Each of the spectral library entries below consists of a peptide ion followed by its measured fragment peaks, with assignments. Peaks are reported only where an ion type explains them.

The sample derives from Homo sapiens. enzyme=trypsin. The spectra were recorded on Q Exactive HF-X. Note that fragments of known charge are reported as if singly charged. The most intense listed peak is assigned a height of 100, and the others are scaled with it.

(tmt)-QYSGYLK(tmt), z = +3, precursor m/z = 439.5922
> 136.08	88 = imm Y
> 230.17	60 = tag ion
> 330.23	9 = a1
> 358.23	25 = b1
> 376.28	100 = y1
> 489.36	57 = y2
> 493.30	6 = a2
> 503.28	4 = b2-H2O
> 521.29	22 = b2
> 590.32	4 = b3-H2O
> 608.32	18 = b3
> 647.34	6 = b4-H2O
> 665.35	28 = b4
> 800.41	10 = a5
> 828.41	6 = b5
Probability: 99%

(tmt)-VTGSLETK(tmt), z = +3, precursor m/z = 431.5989
> 102.05	22 = imm E
> 230.17	51 = tag ion
> 329.24	13 = b1
> 376.28	67 = y1
> 477.32	61 = y2
> 487.31	42 = b3
> 546.34	20 = a4
> 556.33	38 = b4-H2O
> 574.34	100 = b4
> 588.36	20 = y3-H2O
> 687.42	14 = b5
Probability: 99%

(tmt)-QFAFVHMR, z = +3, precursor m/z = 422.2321
> 104.05	2 = imm M
> 110.07	30 = imm H
> 112.09	2 = imm R-NH3
> 120.08	100 = imm F
> 157.11	1 = y1-H2O
> 158.09	5 = y1-NH3
> 175.12	34 = y1
> 209.14	2 = internal VH-CO
> 222.11	26 = y3++
> 230.17	15 = tag ion
> 237.14	8 = internal VH
> 241.11	2 = internal HM-CO
> 269.11	13 = internal HM
> 271.65	4 = y4++
> 289.13	7 = y2-NH3
> 306.16	27 = y2
> 330.23	11 = a1
> 358.23	68 = b1
> 368.18	2 = internal VHM
> 384.20	7 = internal FVH
> 426.19	13 = y3-NH3
> 443.22	48 = y3
> 477.30	14 = a2
> 505.30	64 = b2
> 525.26	3 = y4-NH3
> 542.29	25 = y4
> 548.34	13 = a3
> 576.34	58 = b3
> 672.33	2 = y5-NH3
> 689.36	17 = y5
> 695.41	10 = a4
> 723.41	18 = b4
> 760.39	3 = y6
Probability: 99%